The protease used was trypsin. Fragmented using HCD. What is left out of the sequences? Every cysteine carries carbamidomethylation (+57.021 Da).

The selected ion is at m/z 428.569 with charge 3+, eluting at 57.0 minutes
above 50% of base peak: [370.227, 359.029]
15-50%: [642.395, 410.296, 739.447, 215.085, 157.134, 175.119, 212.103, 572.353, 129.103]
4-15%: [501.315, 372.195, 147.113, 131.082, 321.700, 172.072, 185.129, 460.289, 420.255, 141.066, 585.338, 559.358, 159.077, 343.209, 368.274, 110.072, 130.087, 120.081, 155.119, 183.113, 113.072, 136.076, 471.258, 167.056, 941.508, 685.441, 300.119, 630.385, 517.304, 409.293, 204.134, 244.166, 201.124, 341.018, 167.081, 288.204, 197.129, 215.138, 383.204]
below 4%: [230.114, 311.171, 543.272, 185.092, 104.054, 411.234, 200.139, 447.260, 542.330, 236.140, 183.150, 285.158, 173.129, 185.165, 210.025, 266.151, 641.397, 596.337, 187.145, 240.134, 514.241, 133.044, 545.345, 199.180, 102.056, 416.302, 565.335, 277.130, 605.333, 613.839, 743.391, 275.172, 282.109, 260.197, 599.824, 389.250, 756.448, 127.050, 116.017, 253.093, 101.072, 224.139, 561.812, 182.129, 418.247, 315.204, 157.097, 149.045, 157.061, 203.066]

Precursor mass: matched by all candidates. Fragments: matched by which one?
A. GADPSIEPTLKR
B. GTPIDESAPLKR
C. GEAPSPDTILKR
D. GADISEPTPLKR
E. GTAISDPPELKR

E (GTAISDPPELKR).

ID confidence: 0.98
Annotation: y1 = 175.119 | y3 = 416.302 | y4 = 545.345 | y5 = 642.395 | y5^2 = 321.700 | y6 = 739.447 | y6^2 = 370.227 | y8 = 941.508 | y8^2 = 471.258 | y11^2 = 613.839 | b2 = 159.077 | b3 = 230.114 | y3-NH3^2 = 200.139 | y11-NH3^2 = 605.333 | b2-H2O = 141.066 | b3-H2O = 212.103 | a2 = 131.082 | int. SDP-H2O = 282.109 | int. SDP = 300.119 | int. PPELK = 565.335 | immonium E = 102.056